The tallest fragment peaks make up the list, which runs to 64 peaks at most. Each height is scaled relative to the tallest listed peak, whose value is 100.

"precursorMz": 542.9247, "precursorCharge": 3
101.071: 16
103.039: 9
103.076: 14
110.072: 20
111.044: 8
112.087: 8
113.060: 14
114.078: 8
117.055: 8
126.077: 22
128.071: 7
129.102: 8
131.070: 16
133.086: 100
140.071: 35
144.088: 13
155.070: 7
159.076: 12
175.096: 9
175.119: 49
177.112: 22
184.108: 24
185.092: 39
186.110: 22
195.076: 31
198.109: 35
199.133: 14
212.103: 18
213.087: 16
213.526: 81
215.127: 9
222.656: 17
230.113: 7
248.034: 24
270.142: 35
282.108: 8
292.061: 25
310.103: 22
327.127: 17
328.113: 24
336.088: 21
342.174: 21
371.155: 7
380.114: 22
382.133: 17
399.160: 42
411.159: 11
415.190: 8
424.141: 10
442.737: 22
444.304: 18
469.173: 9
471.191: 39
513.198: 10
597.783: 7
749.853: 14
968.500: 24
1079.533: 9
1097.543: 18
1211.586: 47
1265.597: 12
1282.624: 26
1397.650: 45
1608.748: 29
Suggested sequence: QTDANENSAHDIRR (high, 99%)
Modifications: none
Molecular formula: C63H103N25O26
Bond coverage: 8 of 13
Protein match: Phycobilisome 8.9 kDa linker polypeptide, phycocyanin-associated, rod (cpcD, P73202)
Species: Synechocystis sp.
Neutral mass: 1625.752 Da
Assigned peaks:
175.119 y1
444.304 y3
222.656 y3^2+
968.500 y8
1097.543 y9
1211.586 y10
1282.624 y11
1397.650 y12
749.853 y13^2+
230.113 b2
1079.533 y9-18
597.783 y10-17^2+
1265.597 y11-17
212.103 b2-18
213.087 b2-17
327.127 b3-18
328.113 b3-17
513.198 b5-17
101.071 a1
411.159 internal SAHD
110.072 imm H
112.087 imm R-17

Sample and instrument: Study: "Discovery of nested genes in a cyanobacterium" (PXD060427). This sample is of Synechocystis sp. PCC 6803 origin. Digested with trypsin. Analysis was carried out on Q Exactive HF. Multiply charged fragments may be listed at their singly charged m/z, since the data were charge-deconvoluted.